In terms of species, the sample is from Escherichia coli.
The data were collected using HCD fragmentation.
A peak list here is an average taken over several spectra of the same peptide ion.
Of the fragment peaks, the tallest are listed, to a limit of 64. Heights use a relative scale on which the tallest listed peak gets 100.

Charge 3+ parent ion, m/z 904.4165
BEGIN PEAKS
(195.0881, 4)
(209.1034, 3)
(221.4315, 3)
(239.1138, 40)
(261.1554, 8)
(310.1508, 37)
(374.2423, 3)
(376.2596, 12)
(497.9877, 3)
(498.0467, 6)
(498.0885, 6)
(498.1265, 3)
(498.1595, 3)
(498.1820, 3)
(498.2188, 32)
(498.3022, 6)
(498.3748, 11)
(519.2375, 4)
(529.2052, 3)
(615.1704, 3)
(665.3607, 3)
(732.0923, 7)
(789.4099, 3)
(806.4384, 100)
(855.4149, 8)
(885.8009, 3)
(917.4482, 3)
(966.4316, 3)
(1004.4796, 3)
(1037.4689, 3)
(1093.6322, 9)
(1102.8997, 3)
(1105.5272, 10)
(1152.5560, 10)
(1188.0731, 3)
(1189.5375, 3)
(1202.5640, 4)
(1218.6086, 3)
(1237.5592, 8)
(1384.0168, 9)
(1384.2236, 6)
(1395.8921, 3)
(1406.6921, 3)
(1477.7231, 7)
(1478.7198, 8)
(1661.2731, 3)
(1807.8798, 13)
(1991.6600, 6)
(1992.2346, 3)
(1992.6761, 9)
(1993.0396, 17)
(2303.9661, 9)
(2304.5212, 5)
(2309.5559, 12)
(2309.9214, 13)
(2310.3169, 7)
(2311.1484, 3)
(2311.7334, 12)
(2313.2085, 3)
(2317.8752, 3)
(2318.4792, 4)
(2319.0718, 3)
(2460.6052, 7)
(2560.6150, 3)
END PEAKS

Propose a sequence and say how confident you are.
#1 THAPVDFDT(+79.97)AVASTITSHDAGYINK (98%)

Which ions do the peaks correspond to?
239.11 (b2); 310.15 (b3); 1152.56 (y22-H3PO4²⁺); 1105.53 (y10); 1478.72 (y14 isotope); 261.16 (y2); 1477.72 (y14); 519.24 (b10-H3PO4²⁺); 1037.47 (b10-H3PO4); 1406.69 (y13); 917.45 (y8); 1004.48 (y9); 1188.07 (y23-H3PO4²⁺); 665.36 (y6); 1218.61 (y11); 966.43 (b18²⁺); 374.24 (y3)

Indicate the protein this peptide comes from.
Formate acetyltransferase 1 (pflB, P09373), residues 68 to 92.

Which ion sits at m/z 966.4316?
That peak, m/z 966.4316, is b18²⁺: the first 18 residues (THAPVDFDTAVASTITSH), charge 2+.